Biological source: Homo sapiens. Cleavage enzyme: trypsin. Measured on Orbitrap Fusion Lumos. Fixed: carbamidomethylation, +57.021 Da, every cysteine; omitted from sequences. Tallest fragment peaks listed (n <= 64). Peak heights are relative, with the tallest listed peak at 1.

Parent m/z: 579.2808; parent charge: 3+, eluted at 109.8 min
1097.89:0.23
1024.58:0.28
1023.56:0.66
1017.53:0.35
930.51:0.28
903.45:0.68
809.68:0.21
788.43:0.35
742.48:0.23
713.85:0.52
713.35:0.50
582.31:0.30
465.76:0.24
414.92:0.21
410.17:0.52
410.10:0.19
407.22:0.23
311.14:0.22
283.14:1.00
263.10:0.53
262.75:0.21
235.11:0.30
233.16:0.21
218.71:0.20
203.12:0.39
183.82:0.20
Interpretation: YFFDFLDAQAENKK
Posterior probability: 0.90
PTMs: none | Monoisotopic mass: 1734.8253 Da | Explained intensity: 44% | Backbone bonds with an ion: 4 of 13 | Protein's organism: Homo sapiens
Identified fragments: 788.43 -> y7, 903.45 -> y8, 582.31 -> y10^2+, 713.35 -> y12^2+, 311.14 -> b2, 283.14 -> a2, 410.17 -> internal FFD, 713.85 -> y12^2+ M+1